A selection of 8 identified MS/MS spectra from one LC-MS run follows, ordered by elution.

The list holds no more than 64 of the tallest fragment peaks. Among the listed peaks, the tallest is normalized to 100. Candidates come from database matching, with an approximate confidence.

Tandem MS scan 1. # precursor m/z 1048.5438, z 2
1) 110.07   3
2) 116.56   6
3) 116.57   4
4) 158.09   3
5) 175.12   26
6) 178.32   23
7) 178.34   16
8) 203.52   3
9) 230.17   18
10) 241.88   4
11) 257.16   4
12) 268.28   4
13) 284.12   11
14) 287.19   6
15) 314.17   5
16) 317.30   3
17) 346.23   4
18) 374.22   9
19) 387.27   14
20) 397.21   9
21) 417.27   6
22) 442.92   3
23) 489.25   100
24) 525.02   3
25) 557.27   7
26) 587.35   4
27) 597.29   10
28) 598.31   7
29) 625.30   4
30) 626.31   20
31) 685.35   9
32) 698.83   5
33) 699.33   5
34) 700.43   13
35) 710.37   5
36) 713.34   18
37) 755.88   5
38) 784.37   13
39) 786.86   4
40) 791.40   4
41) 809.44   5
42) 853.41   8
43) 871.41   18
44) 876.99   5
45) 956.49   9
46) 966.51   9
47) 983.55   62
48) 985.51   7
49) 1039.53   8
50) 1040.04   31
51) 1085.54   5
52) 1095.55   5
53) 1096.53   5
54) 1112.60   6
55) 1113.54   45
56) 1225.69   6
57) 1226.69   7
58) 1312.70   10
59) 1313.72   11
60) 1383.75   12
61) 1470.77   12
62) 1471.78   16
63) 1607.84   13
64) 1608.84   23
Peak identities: 110.07 -> H immonium, 158.09 -> y1-NH3, 175.12 -> y1, 230.17 -> cleaved tag, 257.16 -> y2-NH3, 284.12 -> internal-EPG, 287.19 -> b1, 346.23 -> a2, 374.22 -> b2, 387.27 -> y3, 397.21 -> internal-LEPG, 489.25 -> b3, 557.27 -> b9^2, 587.35 -> y5, 597.29 -> internal-PGELAE, 598.31 -> a4, 625.30 -> b11-H2O^2, 626.31 -> b4, 685.35 -> a5, 698.83 -> b12^2, 699.33 -> b12^2 iso1, 700.43 -> y6, 713.34 -> b5, 784.37 -> b6, 853.41 -> b7-H2O, 871.41 -> b7, 983.55 -> y9, 1039.53 -> precursor-H2O^2, 1040.04 -> precursor-NH3^2, 1085.54 -> a9, 1112.60 -> y10, 1113.54 -> b9, 1225.69 -> y11, 1226.69 -> y11 iso1, 1312.70 -> y12, 1383.75 -> y13, 1470.77 -> y14, 1607.84 -> y15, 1608.84 -> y15 iso1
Peptide: (tmt)-GSDHSASLEPGELAELVR
Confidence: 0.99
Modifications: a TMT 6/10/11-plex tag on the N-terminus
Matched intensity: 77%
Organism: Homo sapiens

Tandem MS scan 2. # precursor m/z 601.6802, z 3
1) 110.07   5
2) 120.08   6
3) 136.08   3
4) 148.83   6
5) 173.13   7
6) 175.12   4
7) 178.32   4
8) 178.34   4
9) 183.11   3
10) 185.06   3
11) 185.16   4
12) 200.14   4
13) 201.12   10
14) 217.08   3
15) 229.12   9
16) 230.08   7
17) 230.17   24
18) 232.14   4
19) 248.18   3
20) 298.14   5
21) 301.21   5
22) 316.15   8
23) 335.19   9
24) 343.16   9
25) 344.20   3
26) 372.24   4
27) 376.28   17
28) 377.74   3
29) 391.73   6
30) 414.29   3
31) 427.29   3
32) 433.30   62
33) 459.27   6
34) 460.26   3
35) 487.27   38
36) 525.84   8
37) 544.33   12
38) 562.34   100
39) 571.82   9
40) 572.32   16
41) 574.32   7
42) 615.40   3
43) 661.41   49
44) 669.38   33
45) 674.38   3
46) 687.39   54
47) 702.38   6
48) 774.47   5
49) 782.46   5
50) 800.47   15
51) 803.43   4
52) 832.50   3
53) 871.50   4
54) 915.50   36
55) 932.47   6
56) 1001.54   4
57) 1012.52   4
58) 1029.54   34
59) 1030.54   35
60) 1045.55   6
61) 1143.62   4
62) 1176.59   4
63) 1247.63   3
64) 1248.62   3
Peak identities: 173.13 -> internal-IS-CO, 183.11 -> internal-IS-H2O, 201.12 -> internal-IS, 229.12 -> internal-DI, 230.08 -> internal-DN, 230.17 -> cleaved tag, 298.14 -> internal-DIS-H2O, 301.21 -> b1, 316.15 -> internal-DIS, 343.16 -> internal-LDN, 372.24 -> b2, 376.28 -> y1, 433.30 -> y2, 487.27 -> b3, 544.33 -> y3-H2O, 562.34 -> y3, 661.41 -> y4, 669.38 -> b5-H2O, 687.39 -> b5, 782.46 -> b6-H2O, 800.47 -> b6, 871.50 -> y6-NH3, 915.50 -> b7, 1001.54 -> a8, 1012.52 -> b8-NH3, 1029.54 -> b8, 1030.54 -> b8 iso1
Peptide: (tmt)-AADISLDNLVEGK(tmt)
Confidence: 0.99
Modifications: a TMT 6/10/11-plex tag on the N-terminus and a TMT 6/10/11-plex tag on K13
Matched intensity: 77%
Organism: Homo sapiens

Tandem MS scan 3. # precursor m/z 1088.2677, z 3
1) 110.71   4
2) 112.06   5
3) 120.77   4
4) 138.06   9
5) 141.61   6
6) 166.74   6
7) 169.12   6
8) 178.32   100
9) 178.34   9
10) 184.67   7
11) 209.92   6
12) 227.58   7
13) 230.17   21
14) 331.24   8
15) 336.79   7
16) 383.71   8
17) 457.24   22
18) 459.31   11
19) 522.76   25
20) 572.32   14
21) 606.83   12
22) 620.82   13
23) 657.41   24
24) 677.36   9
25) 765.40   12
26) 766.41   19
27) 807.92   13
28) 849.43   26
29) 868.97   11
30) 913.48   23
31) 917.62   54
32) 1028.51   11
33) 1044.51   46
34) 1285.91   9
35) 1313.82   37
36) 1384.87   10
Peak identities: 230.17 -> cleaved tag, 383.71 -> b5^2, 457.24 -> b6^2, 459.31 -> y4^2, 522.76 -> b7^2, 572.32 -> b3, 620.82 -> b9^2, 657.41 -> y8^2, 677.36 -> b10^2, 766.41 -> b5, 807.92 -> b13^2, 849.43 -> b14-H2O^2, 913.48 -> b6, 917.62 -> y4, 1044.51 -> b7, 1313.82 -> y8, 1384.87 -> y9
Peptide: (tmt)-LNDGHFMPVLGFGTYAPAEVPK(tmt)SK(tmt)
Confidence: 0.90
Modifications: a TMT 6/10/11-plex tag on the N-terminus, a TMT 6/10/11-plex tag on K22 and a TMT 6/10/11-plex tag on K24
Matched intensity: 61%

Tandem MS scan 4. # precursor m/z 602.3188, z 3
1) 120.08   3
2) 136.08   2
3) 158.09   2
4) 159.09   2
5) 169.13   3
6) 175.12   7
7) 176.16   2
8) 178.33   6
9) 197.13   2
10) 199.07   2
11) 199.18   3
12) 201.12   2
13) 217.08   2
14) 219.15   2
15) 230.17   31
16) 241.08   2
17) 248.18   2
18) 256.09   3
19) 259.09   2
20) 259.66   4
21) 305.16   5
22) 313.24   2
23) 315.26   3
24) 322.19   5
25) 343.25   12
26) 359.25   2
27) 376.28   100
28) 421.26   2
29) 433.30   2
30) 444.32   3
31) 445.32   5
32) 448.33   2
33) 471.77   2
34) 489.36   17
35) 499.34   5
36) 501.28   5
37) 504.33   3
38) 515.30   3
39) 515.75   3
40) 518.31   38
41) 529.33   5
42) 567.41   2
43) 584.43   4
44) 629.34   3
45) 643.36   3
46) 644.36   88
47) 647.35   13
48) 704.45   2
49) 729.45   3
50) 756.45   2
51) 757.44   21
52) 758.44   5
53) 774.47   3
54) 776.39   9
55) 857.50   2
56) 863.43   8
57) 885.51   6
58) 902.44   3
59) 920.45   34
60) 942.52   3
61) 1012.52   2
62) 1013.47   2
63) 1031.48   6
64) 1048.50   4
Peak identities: 120.08 -> F immonium, 158.09 -> y1-NH3, 159.09 -> W immonium, 169.13 -> internal-PV-CO, 175.12 -> y1, 197.13 -> internal-PV, 199.07 -> internal-SE-H2O, 217.08 -> internal-SE, 230.17 -> cleaved tag, 241.08 -> internal-EE-H2O, 259.09 -> internal-EE, 259.66 -> y4^2, 305.16 -> y2-NH3, 315.26 -> a1, 322.19 -> y2, 343.25 -> b1, 421.26 -> y3, 501.28 -> y4-NH3, 515.75 -> y9-H2O^2, 518.31 -> y4, 529.33 -> b2, 629.34 -> y5-H2O, 644.36 -> b3, 647.35 -> y5, 729.45 -> a4, 757.44 -> b4, 776.39 -> y6, 857.50 -> a5, 863.43 -> y7, 885.51 -> b5, 902.44 -> y8-H2O, 920.45 -> y8, 942.52 -> b6, 1031.48 -> y9-NH3, 1048.50 -> y9
Peptide: (tmt)-IWDLQGSEEPVFR
Confidence: 0.99
Modifications: a TMT 6/10/11-plex tag on the N-terminus
Matched intensity: 65%
Organism: Homo sapiens

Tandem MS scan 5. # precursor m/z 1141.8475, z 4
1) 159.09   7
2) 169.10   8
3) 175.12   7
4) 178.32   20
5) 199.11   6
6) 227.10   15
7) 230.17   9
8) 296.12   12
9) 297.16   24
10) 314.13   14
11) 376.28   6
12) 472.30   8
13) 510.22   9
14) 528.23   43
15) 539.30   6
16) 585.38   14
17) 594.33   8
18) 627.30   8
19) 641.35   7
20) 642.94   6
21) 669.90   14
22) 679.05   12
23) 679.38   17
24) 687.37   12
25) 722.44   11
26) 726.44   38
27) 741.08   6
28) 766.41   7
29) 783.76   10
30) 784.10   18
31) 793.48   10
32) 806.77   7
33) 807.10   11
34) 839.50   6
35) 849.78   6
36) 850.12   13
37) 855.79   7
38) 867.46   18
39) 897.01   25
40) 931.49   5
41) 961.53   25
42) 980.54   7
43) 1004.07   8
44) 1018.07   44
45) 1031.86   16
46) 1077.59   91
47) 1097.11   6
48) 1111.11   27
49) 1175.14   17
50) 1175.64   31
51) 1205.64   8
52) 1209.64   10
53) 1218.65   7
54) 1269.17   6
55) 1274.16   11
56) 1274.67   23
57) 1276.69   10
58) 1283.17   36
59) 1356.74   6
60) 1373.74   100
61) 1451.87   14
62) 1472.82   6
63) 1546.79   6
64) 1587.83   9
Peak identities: 159.09 -> W immonium, 169.10 -> internal-PA, 175.12 -> y1, 199.11 -> internal-PE-CO, 227.10 -> internal-PE, 230.17 -> cleaved tag, 296.12 -> internal-SEP-H2O, 297.16 -> internal-PAQ, 314.13 -> internal-SEP, 472.30 -> b2, 528.23 -> internal-PESVD, 539.30 -> y9^2, 585.38 -> b3, 594.33 -> y10-H2O^2, 627.30 -> internal-PESVDV, 641.35 -> b13^3, 669.90 -> b8^2, 679.05 -> b14^3, 679.38 -> b14^3 iso1, 687.37 -> y12^2, 722.44 -> b4, 726.44 -> b9^2, 741.08 -> b15^3, 766.41 -> y6, 783.76 -> b16^3, 784.10 -> b16^3 iso1, 793.48 -> b5, 839.50 -> b11^2, 855.79 -> b18^3, 867.46 -> y7, 897.01 -> b12^2, 961.53 -> b13^2, 980.54 -> y8, 1018.07 -> b14^2, 1077.59 -> y9, 1111.11 -> b15^2, 1175.14 -> b16^2, 1175.64 -> b16^2 iso1, 1205.64 -> y10, 1209.64 -> b17-H2O^2, 1218.65 -> b17^2, 1274.16 -> b18-H2O^2, 1274.67 -> b18-NH3^2, 1276.69 -> y11, 1283.17 -> b18^2, 1373.74 -> y12, 1451.87 -> b9, 1472.82 -> y13, 1546.79 -> b23^2, 1587.83 -> y14
Peptide: (tmt)-EILHAMGK(tmt)IPEDEIWQSEPESVDVPAQPITTTFLER
Confidence: 0.99
Modifications: a TMT 6/10/11-plex tag on the N-terminus and a TMT 6/10/11-plex tag on K8
Matched intensity: 88%
Organism: Homo sapiens

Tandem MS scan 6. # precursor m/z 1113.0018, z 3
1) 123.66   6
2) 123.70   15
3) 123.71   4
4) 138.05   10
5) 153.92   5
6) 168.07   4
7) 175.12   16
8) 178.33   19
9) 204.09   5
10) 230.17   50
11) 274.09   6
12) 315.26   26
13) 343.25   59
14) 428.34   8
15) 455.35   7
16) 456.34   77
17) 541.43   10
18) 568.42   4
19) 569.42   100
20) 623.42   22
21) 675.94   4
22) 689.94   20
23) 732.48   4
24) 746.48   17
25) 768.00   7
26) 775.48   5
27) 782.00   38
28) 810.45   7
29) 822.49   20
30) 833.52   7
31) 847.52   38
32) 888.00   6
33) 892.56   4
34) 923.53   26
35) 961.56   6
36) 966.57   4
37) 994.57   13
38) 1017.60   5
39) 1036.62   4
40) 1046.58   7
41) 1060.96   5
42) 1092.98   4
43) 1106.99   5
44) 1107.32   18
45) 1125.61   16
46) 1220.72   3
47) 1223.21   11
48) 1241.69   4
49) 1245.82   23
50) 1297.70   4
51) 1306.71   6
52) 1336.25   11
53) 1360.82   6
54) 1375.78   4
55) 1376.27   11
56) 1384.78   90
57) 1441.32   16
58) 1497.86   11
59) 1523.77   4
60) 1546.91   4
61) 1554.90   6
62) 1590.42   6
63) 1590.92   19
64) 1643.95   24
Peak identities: 175.12 -> y1, 230.17 -> cleaved tag, 315.26 -> a1, 343.25 -> b1, 428.34 -> a2, 456.34 -> b2, 541.43 -> a3, 569.42 -> b3, 623.42 -> y8^2, 689.94 -> b8^2, 746.48 -> b9^2, 775.48 -> y6, 782.00 -> b10^2, 810.45 -> internal-PPEK(tmt)E, 822.49 -> y12^2, 847.52 -> b11^2, 888.00 -> y13^2, 892.56 -> b6, 923.53 -> y14^2, 1046.58 -> b15^2, 1106.99 -> precursor-H2O^3, 1107.32 -> precursor-NH3^3, 1223.21 -> y17^2, 1245.82 -> y8, 1336.25 -> y19^2, 1360.82 -> y9, 1375.78 -> y20-H2O^2, 1376.27 -> y20-NH3^2, 1384.78 -> y20^2, 1441.32 -> y21^2, 1497.86 -> y22^2, 1546.91 -> y11, 1643.95 -> y12
Peptide: (tmt)-IILPPEK(tmt)ELAMPGEDLK(tmt)FNLILR
Confidence: 0.99
Modifications: a TMT 6/10/11-plex tag on the N-terminus, a TMT 6/10/11-plex tag on K7 and a TMT 6/10/11-plex tag on K17
Matched intensity: 78%
Organism: Homo sapiens

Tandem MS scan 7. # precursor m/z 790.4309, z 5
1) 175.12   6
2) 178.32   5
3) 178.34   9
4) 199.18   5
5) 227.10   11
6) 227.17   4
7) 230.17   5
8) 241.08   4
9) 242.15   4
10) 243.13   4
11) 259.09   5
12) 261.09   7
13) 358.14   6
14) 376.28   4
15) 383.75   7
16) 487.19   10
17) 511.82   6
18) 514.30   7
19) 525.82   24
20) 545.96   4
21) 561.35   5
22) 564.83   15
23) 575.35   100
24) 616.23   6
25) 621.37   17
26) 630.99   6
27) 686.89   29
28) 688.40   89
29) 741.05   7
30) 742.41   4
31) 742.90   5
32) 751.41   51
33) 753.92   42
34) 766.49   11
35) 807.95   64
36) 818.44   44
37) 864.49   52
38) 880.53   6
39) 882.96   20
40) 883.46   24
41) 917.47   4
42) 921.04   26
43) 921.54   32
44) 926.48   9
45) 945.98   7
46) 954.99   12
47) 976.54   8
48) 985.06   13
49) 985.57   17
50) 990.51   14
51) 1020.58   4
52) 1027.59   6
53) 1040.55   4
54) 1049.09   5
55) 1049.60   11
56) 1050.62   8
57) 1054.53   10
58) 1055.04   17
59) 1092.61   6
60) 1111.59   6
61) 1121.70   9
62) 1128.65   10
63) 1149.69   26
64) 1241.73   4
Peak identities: 175.12 -> y1, 199.18 -> internal-LL-CO, 227.10 -> internal-PE, 227.17 -> internal-LL, 230.17 -> cleaved tag, 241.08 -> internal-EE-H2O, 242.15 -> internal-QL, 243.13 -> internal-LE, 259.09 -> internal-EE, 261.09 -> internal-EM, 358.14 -> internal-PEM, 383.75 -> y4^2, 487.19 -> internal-PEME, 514.30 -> y6^2, 525.82 -> b8^2, 564.83 -> y7^2, 575.35 -> b9^2, 616.23 -> internal-PEMEE, 621.37 -> y8^2, 686.89 -> y9^2, 688.40 -> b11^2, 742.41 -> y10-H2O^2, 742.90 -> y10-NH3^2, 751.41 -> y10^2, 753.92 -> b12^2, 766.49 -> y4, 807.95 -> y11^2, 818.44 -> b13^2, 864.49 -> y12^2, 880.53 -> y5, 882.96 -> b14^2, 883.46 -> b14^2 iso1, 917.47 -> b15-H2O^2, 921.04 -> y13^2, 921.54 -> y13^2 iso1, 926.48 -> b15^2, 945.98 -> b16-H2O^2, 954.99 -> b16^2, 985.06 -> y14^2, 985.57 -> y14^2 iso1, 990.51 -> b17^2, 1020.58 -> y15^2, 1027.59 -> y6, 1049.09 -> y16^2, 1049.60 -> y16^2 iso1, 1050.62 -> b8, 1054.53 -> b18^2, 1055.04 -> b18^2 iso1, 1092.61 -> y17^2, 1121.70 -> a9, 1128.65 -> y7, 1149.69 -> b9, 1241.73 -> y8
Peptide: (tmt)-GPRPVQSVVPEMEESGAQLLLEMLTFNPHK(tmt)R
Confidence: 0.99
Modifications: a TMT 6/10/11-plex tag on the N-terminus and a TMT 6/10/11-plex tag on K30
Matched intensity: 94%
Organism: Homo sapiens

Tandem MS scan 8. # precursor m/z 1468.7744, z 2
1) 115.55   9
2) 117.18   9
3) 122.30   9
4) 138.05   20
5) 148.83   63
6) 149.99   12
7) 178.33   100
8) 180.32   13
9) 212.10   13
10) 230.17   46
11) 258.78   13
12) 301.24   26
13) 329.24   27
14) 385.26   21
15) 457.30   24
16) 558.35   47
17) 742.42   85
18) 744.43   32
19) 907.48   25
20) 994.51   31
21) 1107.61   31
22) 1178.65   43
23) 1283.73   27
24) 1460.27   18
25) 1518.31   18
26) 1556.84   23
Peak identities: 230.17 -> cleaved tag, 301.24 -> a1, 329.24 -> b1, 385.26 -> y3, 457.30 -> b3, 558.35 -> b4, 742.42 -> y7, 744.43 -> b5, 907.48 -> b6, 994.51 -> b7, 1107.61 -> b8, 1178.65 -> b9, 1283.73 -> y12, 1460.27 -> precursor-NH3^2, 1556.84 -> y15
Peptide: (tmt)-VAGTWYSLAMAASDISLLDAQSAPLR
Confidence: 0.90
Modifications: a TMT 6/10/11-plex tag on the N-terminus
Matched intensity: 64%
Organism: Bos taurus

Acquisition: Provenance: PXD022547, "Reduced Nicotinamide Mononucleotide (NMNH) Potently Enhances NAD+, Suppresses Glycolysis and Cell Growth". The sample material stems from Homo sapiens. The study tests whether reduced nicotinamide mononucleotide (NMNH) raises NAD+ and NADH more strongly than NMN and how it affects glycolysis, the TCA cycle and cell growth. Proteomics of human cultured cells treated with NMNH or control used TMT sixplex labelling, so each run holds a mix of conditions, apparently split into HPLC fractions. Sample details: material: cultured cells. The protease used was trypsin. Acquisition details: instrument Orbitrap Fusion Lumos, fragmentation HCD.